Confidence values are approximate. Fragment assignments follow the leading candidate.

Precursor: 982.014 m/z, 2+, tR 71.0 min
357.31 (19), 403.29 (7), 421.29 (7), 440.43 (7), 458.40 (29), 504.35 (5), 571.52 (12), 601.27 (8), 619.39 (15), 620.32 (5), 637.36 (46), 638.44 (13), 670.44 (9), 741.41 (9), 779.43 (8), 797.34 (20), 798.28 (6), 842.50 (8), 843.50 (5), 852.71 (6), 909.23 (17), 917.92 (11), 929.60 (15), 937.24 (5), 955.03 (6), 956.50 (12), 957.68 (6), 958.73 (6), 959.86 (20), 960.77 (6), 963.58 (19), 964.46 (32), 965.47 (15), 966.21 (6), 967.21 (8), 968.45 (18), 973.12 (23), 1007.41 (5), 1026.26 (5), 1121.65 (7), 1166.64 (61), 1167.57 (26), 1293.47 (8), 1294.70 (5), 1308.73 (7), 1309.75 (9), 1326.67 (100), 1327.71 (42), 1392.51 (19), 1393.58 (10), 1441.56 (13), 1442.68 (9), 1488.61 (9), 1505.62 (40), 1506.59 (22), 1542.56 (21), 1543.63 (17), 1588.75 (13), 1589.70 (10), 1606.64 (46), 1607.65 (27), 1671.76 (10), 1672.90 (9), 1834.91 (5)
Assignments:
357.31	y3
403.29	b3-H2O
421.29	b3
458.40	y4
571.52	y5
619.39	b5-H2O
637.36	b5
638.44	b5 13C
670.44	y6
741.41	y7
779.43	b6-H2O
797.34	b6
798.28	b6 13C
842.50	y8
843.50	y8 13C
917.92	y16^2
956.50	y9
957.68	y9 13C
973.12	precursor-H2O^2
1007.41	b8
1121.65	b9
1166.64	y11
1167.57	y11 13C
1293.47	b11
1308.73	y12-H2O
1309.75	y12-NH3
1326.67	y12
1327.71	y12 13C
1392.51	b12
1393.58	b12 13C
1441.56	y13
1442.68	y13 13C
1488.61	b13-NH3
1505.62	b13
1506.59	b13 13C
1542.56	y14
1543.63	y14 13C
1588.75	b14-H2O
1606.64	b14
1607.65	b14 13C
1671.76	y15
1672.90	y15 13C
1834.91	y16
Rank 1: KYETDC[Carbamidomethyl]PLNTAVITPLK
Match confidence: very strong
Mods: carbamidomethylation on C6; Elemental formula: C87H143N21O28S; Backbone bonds with an ion: 13 of 16; Taxon: Saccharomyces cerevisiae; Residues whose order the peaks leave open: P7-L8, P15-K17

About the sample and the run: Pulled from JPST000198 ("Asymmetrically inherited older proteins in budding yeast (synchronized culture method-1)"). Organism of origin: Saccharomyces cerevisiae. The sample: material: daughter cells; treatment: alpha-factor synchronization; time: one cell cycle after G1 release; fraction: fraction 12. The protein sample was treated with trypsin for digestion. Data acquired on LTQ Orbitrap. The fragment scans are low resolution (about ±0.5 m/z).